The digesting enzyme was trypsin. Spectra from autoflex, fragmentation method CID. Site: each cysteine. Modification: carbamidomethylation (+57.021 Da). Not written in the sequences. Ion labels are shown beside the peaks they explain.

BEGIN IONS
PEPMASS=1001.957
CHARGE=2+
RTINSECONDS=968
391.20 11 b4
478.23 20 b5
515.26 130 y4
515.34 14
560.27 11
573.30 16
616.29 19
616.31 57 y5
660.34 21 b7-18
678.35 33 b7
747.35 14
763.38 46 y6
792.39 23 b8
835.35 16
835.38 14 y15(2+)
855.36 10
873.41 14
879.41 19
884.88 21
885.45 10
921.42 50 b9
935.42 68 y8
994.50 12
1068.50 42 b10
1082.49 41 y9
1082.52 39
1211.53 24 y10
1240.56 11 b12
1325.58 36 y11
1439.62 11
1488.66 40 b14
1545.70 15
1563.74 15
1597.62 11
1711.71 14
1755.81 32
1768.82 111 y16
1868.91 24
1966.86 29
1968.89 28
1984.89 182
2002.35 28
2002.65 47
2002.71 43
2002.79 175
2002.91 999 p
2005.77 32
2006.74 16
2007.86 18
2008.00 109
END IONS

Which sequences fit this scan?
YAVGSSLNEFGDFTPQDR
Match confidence: 0.99

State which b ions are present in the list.
b4, b5, b7, b8, b9, b10, b12 and b14.